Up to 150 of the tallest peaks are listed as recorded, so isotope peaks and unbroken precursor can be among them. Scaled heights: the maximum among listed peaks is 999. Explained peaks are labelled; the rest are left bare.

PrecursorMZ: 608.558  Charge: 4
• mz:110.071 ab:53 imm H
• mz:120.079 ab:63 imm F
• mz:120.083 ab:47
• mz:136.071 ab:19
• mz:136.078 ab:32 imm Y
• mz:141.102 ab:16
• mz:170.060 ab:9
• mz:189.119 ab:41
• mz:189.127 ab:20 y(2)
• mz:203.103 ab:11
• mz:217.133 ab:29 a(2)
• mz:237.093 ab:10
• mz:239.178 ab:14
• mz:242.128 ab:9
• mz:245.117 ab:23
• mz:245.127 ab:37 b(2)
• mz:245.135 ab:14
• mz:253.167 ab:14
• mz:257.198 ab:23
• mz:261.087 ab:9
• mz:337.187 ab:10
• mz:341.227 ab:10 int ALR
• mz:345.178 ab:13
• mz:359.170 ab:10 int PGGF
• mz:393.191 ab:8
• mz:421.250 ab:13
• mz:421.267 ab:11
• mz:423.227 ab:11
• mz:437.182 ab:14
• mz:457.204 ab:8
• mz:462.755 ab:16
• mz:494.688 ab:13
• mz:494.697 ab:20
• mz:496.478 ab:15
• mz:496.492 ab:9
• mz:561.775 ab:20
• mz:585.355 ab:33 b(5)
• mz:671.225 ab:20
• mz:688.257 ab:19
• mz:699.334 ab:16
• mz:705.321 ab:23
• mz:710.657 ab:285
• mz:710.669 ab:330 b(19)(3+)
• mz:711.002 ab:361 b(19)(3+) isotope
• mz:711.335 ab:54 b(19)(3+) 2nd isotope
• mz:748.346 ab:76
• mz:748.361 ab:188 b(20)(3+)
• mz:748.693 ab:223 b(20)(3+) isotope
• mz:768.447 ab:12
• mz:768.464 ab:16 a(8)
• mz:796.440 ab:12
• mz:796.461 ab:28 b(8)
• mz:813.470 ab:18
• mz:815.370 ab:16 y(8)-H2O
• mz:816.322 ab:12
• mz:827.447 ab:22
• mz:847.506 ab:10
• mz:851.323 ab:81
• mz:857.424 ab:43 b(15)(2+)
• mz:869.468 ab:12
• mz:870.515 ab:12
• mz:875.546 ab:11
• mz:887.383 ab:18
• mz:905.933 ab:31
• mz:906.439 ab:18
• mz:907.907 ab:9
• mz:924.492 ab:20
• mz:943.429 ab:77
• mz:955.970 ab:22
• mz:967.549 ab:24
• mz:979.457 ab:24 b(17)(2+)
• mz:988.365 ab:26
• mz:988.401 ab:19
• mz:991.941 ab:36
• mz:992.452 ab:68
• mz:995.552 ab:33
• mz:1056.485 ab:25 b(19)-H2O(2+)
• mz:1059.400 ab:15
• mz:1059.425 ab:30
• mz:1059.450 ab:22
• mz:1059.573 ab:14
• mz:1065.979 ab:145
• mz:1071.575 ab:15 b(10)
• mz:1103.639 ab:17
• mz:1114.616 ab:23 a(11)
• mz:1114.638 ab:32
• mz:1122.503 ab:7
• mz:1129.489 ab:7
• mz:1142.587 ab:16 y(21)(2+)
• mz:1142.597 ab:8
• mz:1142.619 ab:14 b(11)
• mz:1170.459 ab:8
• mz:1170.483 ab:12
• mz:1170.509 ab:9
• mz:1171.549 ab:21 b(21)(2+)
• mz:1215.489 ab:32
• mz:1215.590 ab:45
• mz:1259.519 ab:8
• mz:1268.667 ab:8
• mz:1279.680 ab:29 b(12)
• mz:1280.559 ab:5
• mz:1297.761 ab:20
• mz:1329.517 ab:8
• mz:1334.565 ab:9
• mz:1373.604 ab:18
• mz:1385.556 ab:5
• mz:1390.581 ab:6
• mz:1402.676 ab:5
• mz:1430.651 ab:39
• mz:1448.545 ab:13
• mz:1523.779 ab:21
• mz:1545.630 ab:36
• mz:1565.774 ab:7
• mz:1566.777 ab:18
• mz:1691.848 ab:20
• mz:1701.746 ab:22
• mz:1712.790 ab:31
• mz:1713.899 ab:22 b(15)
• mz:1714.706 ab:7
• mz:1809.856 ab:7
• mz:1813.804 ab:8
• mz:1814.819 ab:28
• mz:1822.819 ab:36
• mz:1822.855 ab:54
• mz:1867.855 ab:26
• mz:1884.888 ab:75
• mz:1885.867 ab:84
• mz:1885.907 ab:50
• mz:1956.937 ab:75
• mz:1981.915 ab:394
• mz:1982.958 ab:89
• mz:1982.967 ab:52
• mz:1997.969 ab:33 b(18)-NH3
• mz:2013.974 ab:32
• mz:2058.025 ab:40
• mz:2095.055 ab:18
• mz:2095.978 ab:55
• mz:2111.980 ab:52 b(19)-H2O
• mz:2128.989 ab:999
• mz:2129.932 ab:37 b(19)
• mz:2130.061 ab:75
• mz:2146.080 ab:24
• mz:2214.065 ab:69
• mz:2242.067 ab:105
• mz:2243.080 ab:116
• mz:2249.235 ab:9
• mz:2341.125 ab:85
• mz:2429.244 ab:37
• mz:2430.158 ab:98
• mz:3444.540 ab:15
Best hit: FPALRPGGFQAHYRDEDGDLVA
Conf.: near certain, 98%
Also possible: nothing close
Formula: C109H159N31O33
Calculated monoisotopic mass: 2430.1717 Da
Matched intensity: 27%
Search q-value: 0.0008
Observed mass: 2430.203 Da
Stretches of unproven order: A3-R5, P6-G8, F9-Q10, Y13-D15, E16-D17, G18-D19

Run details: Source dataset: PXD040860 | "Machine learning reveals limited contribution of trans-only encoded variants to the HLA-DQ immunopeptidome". The sample analysed here came from Homo sapiens. Conditions of this sample: run type: fraction series; strain: IHW09061; material: HLA-homozygous B lymphoblastoid cells; medium: RPMI with 15% fetal bovine serum and sodium pyruvate; extract: HLA-DQ-bound peptides (SPVL3 antibody affinity eluate); fraction: RP-HPLC fraction 22. Note that the peptides were measured with no protease digestion. Which instrument? TripleTOF 5600.